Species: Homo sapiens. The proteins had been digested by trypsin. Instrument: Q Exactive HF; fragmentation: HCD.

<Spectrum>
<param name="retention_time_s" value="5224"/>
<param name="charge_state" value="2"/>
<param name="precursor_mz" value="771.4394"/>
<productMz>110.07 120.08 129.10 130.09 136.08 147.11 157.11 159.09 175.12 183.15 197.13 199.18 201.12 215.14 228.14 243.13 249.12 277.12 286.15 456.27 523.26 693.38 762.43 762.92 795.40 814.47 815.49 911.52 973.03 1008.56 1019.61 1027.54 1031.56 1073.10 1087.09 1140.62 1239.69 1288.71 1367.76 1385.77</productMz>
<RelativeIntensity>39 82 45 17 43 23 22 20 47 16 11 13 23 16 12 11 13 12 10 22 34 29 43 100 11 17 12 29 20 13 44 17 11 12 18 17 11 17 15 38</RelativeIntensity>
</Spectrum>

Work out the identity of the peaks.
175.12 (y1), 1019.61 (y8), 1288.71 (y11), 1385.77 (y12), 693.38 (y12²⁺), 523.26 (b5), 1027.54 (b9), 1140.62 (b10), 1239.69 (b11), 1367.76 (b12), 157.11 (y1-H2O), 286.15 (y2-NH3), 762.43 (parent-H2O²⁺), 762.92 (parent-NH3²⁺), 228.14 (internal-VQ), 120.08 (Imm-F)

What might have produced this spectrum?
1. RPPGDIMFLLVQR, 99%

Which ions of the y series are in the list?
y1, y8, y11 and y12.

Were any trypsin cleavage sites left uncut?
Zero.